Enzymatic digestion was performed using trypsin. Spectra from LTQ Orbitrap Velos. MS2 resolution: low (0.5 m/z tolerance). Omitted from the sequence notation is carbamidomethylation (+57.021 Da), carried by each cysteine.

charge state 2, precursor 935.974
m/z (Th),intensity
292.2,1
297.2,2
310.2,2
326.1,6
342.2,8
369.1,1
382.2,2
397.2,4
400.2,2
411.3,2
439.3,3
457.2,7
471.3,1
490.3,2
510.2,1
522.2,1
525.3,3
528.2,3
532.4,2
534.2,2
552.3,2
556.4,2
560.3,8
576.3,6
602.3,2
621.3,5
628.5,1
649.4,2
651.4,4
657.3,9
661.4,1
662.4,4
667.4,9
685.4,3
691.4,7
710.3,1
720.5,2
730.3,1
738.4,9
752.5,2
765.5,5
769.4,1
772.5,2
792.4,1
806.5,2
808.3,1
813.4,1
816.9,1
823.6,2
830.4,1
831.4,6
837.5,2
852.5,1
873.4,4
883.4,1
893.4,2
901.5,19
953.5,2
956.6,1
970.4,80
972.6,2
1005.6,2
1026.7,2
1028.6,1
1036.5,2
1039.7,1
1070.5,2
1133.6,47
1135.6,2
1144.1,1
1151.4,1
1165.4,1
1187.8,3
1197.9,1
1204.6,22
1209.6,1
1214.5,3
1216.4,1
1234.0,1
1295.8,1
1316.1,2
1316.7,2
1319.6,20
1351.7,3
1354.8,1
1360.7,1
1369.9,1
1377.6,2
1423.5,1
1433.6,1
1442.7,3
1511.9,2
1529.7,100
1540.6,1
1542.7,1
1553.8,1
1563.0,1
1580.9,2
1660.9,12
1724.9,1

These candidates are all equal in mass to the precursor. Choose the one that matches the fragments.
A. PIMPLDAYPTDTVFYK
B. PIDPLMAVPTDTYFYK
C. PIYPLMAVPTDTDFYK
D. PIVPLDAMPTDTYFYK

A.

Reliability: 99%
Peak labels:
mz,ion
342.2,b(3)
457.2,y(3)
552.3,b(5)
556.4,y(4)
649.4,b(6)-H2O
651.4,y(11)-H2O 2+
657.3,y(5)
667.4,b(6)
738.4,b(7)
765.5,y(13) 2+
772.5,y(6)
873.4,y(7)
901.5,b(8)
953.5,y(8)-NH3
970.4,y(8)
1133.6,y(9)
1204.6,y(10)
1214.5,b(11)
1319.6,y(11)
1529.7,y(13)
1660.9,y(14)